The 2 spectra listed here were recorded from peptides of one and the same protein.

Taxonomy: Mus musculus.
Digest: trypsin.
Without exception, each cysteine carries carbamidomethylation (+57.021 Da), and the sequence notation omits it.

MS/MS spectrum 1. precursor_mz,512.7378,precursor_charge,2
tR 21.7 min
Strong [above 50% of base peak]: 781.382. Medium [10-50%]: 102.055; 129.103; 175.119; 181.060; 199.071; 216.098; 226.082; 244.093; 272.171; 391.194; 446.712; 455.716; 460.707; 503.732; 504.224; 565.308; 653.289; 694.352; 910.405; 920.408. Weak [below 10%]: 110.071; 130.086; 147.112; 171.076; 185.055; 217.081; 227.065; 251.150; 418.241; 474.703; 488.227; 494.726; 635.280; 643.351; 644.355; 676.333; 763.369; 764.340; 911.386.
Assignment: NESEFRDK (0.99)
Matched peaks:
y1 147.112
y3 418.241
y4 565.308
y5 694.352
y6 781.382
y6^2 391.194
y7^2 455.716
b2 244.093
y1-H2O 129.103
y1-NH3 130.086
y6-H2O 763.369
y7-H2O^2 446.712
b2-H2O 226.082
b2-NH3 227.065
a2 216.098
precursor-H2O^2 503.732
precursor-NH3^2 504.224
ES-H2O internal 199.071
ES internal 217.081
imm E 102.055

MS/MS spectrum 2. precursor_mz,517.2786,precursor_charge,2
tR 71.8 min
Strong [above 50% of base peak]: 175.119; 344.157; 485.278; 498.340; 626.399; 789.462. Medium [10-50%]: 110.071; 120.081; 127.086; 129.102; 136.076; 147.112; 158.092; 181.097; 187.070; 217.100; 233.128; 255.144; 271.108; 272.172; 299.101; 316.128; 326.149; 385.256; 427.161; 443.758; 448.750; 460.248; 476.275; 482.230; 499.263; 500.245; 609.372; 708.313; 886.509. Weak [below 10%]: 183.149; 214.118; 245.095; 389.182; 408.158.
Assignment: M[+15.9949]PYQILPR (0.99)
Matched peaks:
y1 175.119
y2 272.172
y3 385.256
y4 498.340
y5 626.399
y6 789.462
y7 886.509
y7^2 443.758
b2 245.095
b3 408.158
y1-NH3 158.092
y2-NH3 255.144
y5-NH3 609.372
b2-CH4SO 181.097
a2 217.100
precursor-CH4SO^2 485.278
PYQ internal 389.182
imm Y 136.076

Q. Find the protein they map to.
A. Integrin alpha-5 (Itga5, P11688).

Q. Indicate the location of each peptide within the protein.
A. NESEFRDK (596-603), MPYQILPR (970-977).

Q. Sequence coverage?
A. That is 16 of 1053 residues, so 2%.